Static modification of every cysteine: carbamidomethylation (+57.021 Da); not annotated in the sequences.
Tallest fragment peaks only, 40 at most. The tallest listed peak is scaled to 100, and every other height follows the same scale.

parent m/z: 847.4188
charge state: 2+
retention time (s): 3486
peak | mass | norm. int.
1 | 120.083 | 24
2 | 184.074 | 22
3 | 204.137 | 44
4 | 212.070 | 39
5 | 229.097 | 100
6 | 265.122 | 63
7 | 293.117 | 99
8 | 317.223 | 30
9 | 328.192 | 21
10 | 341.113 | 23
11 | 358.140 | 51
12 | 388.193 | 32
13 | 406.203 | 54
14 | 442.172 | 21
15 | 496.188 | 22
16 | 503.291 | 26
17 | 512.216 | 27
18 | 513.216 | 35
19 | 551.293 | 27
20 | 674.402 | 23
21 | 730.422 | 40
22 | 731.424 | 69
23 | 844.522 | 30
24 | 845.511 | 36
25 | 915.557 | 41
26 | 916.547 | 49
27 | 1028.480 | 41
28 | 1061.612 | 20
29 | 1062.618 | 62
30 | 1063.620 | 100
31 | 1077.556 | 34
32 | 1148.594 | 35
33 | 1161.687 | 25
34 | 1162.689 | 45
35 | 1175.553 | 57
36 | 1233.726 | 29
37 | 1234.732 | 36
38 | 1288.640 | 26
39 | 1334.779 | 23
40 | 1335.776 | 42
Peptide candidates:
#1 EYLLFNAYEFQEK, probability 90%
Modified residues: none; Theoretical neutral mass: 1692.8035 Da; Precursor error: +11.5 ppm; Matched intensity: 26%; Backbone bonds with an ion: 5 of 12; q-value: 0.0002; Residues the ladder does not order: E1-Y2, N6-E9, F10-K13
Fragment ions: b2 at 293.117; a2 at 265.122; y9 at 1175.553; b3 at 406.203; y8 at 1028.480; b3-18 at 388.193; y4 at 551.293; y10 at 1288.640; imm(F) at 120.083

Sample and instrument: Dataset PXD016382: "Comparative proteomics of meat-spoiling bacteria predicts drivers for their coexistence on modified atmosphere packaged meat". Recorded for this sample: material: bacterial cells; medium: meat simulation medium; time: exponential growth phase. Cleaved with trypsin. MS instrument: Q Exactive HF-X | fragmentation: HCD.